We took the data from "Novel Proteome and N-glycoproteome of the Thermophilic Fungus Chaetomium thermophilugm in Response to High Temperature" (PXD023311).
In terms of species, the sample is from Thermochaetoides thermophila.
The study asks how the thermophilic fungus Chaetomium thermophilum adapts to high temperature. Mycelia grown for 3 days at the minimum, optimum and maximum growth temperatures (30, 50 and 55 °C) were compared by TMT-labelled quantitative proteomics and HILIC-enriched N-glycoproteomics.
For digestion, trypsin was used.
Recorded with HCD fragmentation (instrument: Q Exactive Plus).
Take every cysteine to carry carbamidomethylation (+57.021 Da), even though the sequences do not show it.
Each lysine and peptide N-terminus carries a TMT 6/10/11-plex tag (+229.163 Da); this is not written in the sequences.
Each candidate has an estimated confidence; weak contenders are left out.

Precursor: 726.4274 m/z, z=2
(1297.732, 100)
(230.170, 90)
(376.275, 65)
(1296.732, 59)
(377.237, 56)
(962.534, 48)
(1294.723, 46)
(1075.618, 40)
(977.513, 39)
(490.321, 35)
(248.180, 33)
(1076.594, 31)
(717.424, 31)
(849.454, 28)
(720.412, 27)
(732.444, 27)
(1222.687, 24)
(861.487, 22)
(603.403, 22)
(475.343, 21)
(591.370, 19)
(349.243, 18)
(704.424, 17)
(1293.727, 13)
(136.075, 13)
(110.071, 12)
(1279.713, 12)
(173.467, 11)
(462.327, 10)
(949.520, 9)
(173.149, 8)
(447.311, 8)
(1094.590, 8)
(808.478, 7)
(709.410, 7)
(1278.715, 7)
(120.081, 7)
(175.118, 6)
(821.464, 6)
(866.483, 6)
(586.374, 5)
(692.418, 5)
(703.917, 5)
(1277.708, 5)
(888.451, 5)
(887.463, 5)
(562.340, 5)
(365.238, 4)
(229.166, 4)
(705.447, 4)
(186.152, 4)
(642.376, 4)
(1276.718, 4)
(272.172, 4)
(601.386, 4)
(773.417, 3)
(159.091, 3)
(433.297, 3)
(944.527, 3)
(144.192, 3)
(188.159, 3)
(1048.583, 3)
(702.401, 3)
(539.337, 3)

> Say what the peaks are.
y1 (376.275), y2 (475.343), y3 (603.403), y4 (732.444), y5 (861.487), y6 (962.534), y7 (1075.618), b1 (377.237), b2 (490.321), b3 (591.370), b4 (720.412), b5 (849.454), b6 (977.513), y3-NH3 (586.374), y6-H2O (944.527), b4-H2O (702.401), a1 (349.243), a2 (462.327), a4 (692.418), a5 (821.464), a6 (949.520), precursor-H2O²⁺ (717.424), immonium F (120.081), tag ion (230.170)

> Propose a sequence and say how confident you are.
FLTEEQVK
Match confidence: 99%

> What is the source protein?
Fructose-1,6-bisphosphatase (CTHT_0042460, G0SAJ0, Chaetomium thermophilum), residues 25 to 32.